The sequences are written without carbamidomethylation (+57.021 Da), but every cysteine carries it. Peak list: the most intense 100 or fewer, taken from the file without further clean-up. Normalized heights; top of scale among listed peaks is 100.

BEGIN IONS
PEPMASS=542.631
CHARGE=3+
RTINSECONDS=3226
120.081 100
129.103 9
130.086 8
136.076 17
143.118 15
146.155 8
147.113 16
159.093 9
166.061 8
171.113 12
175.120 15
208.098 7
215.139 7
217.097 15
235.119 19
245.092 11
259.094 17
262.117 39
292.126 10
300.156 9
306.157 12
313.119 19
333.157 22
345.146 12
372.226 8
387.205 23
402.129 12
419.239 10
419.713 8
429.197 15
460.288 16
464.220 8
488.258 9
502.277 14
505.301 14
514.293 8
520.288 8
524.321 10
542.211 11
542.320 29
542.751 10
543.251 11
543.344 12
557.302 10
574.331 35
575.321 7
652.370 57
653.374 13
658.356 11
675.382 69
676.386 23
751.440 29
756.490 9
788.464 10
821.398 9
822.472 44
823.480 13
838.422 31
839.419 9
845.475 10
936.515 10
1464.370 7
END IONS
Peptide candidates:
1. PHAITFNGLTNSVVR (confidence 99%)
PTMs: none
Share of listed intensity explained: 46%
Backbone bonds with an ion: 9 of 14
Protein: DNA, SC102 (AO090102000139, Q2UB25)
Fragment annotation:
120.081 → F immonium
143.118 → int. GL-CO
171.113 → int. GL
175.120 → y1
215.139 → int. IT
235.119 → b2
262.117 → int. FN
306.157 → b3
419.239 → b4
419.713 → b8++
460.288 → y4
502.277 → b5-H2O
520.288 → b5
557.302 → y5-NH3
574.331 → y5
658.356 → y6-NH3
675.382 → y6
676.386 → y6 isotope
788.464 → y7
821.398 → b8-NH3
838.422 → b8
839.419 → b8 isotope

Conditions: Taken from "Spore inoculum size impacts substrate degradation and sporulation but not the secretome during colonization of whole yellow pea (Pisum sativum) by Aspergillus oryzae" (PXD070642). Species in the dataset: Lathyrus oleraceus and Aspergillus oryzae RIB40. Sample details: material: aqueous extract of colonized pea; time: 7 days; medium: whole yellow pea (solid-state fermentation). Digestion of the proteins employed trypsin. What were the spectra measured on? Orbitrap Exploris 480.